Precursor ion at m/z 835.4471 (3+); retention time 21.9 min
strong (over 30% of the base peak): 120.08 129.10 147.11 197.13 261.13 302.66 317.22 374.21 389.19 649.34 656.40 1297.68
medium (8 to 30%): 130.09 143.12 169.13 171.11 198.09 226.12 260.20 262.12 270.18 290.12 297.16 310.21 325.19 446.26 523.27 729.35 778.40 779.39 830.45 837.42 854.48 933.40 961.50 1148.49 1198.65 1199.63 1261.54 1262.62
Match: VGIANQTTM(ox)LKGETEEIGKLVEK - 60%
Measured neutral mass: 2503.319 Da
Labelled peaks: {"147.11": "y1", "961.50": "y17^2", "270.18": "b3", "130.09": "y1-NH3", "656.40": "y6-NH3", "129.10": "a2"}

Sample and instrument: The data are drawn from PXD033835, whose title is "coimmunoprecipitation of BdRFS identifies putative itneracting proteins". Source organism: Brachypodium distachyon. Recorded for this sample: material: leaf; health: healthy; extract: co-immunoprecipitation eluate, in-gel trypsin digest. Digestion enzyme: trypsin. Peptides were fragmented with HCD and the spectra were recorded on Q Exactive HF.